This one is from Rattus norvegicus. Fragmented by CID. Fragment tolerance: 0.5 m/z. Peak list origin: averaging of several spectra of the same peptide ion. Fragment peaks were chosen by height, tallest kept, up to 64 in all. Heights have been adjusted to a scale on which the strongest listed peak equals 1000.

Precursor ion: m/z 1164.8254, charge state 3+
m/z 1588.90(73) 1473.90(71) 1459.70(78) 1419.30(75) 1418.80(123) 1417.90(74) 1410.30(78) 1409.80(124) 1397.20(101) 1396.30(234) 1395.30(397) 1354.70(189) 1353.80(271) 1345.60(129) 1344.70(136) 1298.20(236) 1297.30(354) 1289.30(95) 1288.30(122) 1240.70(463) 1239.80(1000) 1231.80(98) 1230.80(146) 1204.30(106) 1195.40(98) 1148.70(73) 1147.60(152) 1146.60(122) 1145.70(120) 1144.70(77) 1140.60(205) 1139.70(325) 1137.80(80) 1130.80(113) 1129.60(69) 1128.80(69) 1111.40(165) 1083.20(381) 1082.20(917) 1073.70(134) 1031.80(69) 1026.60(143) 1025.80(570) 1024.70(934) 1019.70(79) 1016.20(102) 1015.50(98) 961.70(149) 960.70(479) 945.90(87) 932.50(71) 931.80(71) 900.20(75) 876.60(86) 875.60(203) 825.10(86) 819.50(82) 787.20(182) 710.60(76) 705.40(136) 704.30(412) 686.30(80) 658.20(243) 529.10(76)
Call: C[Pyro-carbamidomethyl]QEQEELDAEDDKGLTTQWREEDEEEAAR (very strong)
PTMs: cyclised carbamidomethylation on C1
Theoretical neutral mass: 3491.4543 Da
Labelled peaks: y21++ = 1239.80 | y17++ = 1024.70 | y18++ = 1082.20 | y16++ = 960.70 | y6 = 704.30 | b23++ = 1395.30 | y22++ = 1297.30 | y19++ = 1139.70 | y23++ = 1353.80 | b5 = 658.20 | y14++ = 875.60 | b6 = 787.20 | y6 13C = 705.40 | y23-H2O++ = 1344.70 | b19++ or y19-H2O++ = 1130.80 | y20++ = 1204.30 | b8 or y17-H2O++ = 1015.50 | y24+++ = 945.90 | y13++ = 825.10 | y7 = 819.50 | y6-H2O = 686.30 | b24++ = 1459.70 | b4 = 529.10 | y11++ = 710.60 | b7 = 900.20 | b26++ = 1588.90 | y15++ = 931.80